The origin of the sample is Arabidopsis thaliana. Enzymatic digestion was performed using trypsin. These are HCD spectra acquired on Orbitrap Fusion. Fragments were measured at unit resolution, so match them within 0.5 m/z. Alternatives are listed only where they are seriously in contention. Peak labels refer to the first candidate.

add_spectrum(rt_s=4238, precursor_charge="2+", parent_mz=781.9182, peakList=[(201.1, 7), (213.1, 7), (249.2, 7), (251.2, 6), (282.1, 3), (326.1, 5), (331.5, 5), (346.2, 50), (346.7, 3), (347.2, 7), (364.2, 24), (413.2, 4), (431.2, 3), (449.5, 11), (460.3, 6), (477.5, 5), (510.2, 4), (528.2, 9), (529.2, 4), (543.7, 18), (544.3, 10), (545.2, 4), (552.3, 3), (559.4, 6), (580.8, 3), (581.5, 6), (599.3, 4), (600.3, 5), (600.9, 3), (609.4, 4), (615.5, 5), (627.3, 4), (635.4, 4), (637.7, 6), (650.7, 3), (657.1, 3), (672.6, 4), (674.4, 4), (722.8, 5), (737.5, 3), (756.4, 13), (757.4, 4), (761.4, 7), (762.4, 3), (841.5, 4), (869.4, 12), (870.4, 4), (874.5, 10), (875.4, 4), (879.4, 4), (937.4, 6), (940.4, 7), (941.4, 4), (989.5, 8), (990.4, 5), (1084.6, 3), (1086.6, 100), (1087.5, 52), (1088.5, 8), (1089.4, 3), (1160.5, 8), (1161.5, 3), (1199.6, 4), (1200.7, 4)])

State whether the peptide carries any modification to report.
No.

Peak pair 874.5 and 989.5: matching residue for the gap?
The interval measures 115.0 and matches aspartate (D), residue mass 115.0.

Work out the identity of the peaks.
460.3 is y4 | 559.4 is y5 | 674.4 is y6 | 761.4 is y7 | 874.5 is y8 | 989.5 is y9 | 1086.6 is y10 | 543.7 is y10^2 | 1199.6 is y11 | 600.3 is y11^2 | 364.2 is b3 | 346.2 is b3-18 | 762.4 is y7+i | 875.4 is y8+i | 990.4 is y9+i | 1087.5 is y10+i

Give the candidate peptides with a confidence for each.
LSYLPDLSDVELAK, high, 99%

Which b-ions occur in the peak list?
b3.

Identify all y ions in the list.
y4, y5, y6, y7, y8, y9, y10 and y11.

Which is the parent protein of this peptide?
Ribulose bisphosphate carboxylase small subunit 2B, chloroplastic (RBCS-2B, P10797), residues 70 to 83; it is shared, with other genes numbering 3.